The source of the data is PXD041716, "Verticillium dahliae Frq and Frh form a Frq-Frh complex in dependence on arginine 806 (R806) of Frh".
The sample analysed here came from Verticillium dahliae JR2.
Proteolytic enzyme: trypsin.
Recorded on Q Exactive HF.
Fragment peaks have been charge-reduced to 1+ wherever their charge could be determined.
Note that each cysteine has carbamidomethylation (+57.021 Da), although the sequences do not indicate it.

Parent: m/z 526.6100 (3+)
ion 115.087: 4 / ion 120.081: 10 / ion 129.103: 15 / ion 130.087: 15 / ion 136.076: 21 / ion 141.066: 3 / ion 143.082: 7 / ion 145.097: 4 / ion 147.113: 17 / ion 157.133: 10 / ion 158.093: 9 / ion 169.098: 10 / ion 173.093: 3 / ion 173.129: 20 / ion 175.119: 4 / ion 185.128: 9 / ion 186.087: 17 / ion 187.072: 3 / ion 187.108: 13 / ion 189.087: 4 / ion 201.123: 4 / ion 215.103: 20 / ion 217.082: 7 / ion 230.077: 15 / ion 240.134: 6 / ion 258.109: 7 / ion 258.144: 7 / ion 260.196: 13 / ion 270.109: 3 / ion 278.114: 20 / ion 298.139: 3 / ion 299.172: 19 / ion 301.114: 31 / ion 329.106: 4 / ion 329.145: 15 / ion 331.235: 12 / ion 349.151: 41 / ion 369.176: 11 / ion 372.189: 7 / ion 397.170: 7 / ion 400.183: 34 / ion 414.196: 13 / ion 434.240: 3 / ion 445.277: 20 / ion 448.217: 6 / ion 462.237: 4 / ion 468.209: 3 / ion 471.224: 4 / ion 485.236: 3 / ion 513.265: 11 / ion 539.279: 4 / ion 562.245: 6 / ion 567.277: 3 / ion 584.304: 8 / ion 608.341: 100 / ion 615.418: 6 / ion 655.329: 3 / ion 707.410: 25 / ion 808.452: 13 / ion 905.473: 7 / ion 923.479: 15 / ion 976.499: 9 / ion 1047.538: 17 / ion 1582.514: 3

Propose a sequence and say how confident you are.
1. VDNAIAADTVYNAIK (99%)

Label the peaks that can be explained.
* 608.341 = y5
* 349.151 = int(YNA)
* 400.183 = b4
* 301.114 = int(DNA)
* 707.410 = y6
* 136.076 = imm(Y)
* 445.277 = y4
* 215.103 = b2
* 278.114 = int(YN)
* 173.129 = int(TV-CO)
* 299.172 = int(NAI)
* 1047.538 = y10-H2O
* 186.087 = int(NA)
* 147.113 = y1
* 329.145 = b3
* 230.077 = int(DN)
* 923.479 = y8
* 129.103 = y1-H2O
* 130.087 = y1-NH3
* 414.196 = int(DNAI)
* 260.196 = y2
* 808.452 = y7
* 187.108 = a2
* 331.235 = y3
* 513.265 = b5
* 157.133 = int(AI-CO)
* 976.499 = y9-H2O
* 185.128 = int(AI)
* 158.093 = int(NA-CO)
* 584.304 = b6
* 258.109 = int(AAD)
* 905.473 = y8-H2O
* 372.189 = a4
* 143.082 = int(AA)
* 217.082 = int(DT)
* 448.217 = int(VYNA)
* 189.087 = int(DT-CO)
* 462.237 = int(YNAI)
* 115.087 = int(AA-CO)
* 201.123 = int(TV)
* 567.277 = b6-NH3
* 187.072 = int(AD)

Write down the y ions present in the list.
y1, y2, y3, y4, y5, y6, y7 and y8.

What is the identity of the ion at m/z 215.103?
You are looking at b2 at m/z 215.103, which corresponds to the first 2 residues (VD), charge 1+.

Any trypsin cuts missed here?
It has none.